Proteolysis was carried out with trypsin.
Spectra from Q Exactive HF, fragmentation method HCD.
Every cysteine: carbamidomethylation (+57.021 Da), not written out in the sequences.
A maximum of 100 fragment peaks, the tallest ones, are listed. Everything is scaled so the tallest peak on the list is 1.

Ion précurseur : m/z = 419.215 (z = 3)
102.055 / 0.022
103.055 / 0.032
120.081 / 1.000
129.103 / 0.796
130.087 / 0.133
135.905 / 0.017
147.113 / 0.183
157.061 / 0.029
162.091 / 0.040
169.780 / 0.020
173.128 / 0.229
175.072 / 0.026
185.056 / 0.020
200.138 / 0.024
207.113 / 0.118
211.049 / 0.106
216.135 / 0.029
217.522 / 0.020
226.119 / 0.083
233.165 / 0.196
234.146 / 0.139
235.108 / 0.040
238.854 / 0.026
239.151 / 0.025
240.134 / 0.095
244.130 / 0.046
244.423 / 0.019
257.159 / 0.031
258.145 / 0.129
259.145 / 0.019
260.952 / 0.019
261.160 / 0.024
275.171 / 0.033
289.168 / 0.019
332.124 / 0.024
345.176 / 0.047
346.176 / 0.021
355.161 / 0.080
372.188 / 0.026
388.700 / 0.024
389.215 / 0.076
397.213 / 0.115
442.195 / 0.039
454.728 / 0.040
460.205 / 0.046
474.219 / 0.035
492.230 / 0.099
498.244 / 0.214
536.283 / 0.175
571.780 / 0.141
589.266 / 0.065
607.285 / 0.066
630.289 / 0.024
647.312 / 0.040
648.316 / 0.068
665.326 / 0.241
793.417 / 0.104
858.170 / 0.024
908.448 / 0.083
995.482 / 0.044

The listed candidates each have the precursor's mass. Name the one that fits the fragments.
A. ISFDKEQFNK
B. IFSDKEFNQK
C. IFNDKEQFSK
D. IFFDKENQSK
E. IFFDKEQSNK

Selected: B, IFSDKEFNQK. Count the b and y ions that match: 11 for A, 13 for B, 6 for C, 6 for D and 7 for E.

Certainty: 0.99
Fragment ions: immonium F at 120.081, y1-H2O at 129.103, y5 at 665.326, y8^2+ at 498.244, a2 at 233.165, y1 at 147.113, y4 at 536.283, y9^2+ at 571.780, y1-NH3 at 130.087, y2-NH3 at 258.145, int. FS-CO at 207.113, y6^2+ at 397.213, y6 at 793.417, y7 at 908.448, y3 at 389.215, int. SDKE at 460.205, int. DK at 244.130, y8 at 995.482, y5-H2O at 647.312, y7^2+ at 454.728, int. FS at 235.108, y2 at 275.171, y2-H2O at 257.159, int. DK-CO at 216.135, y3-NH3 at 372.188, y6-NH3^2+ at 388.700, b2 at 261.160, immonium E at 102.055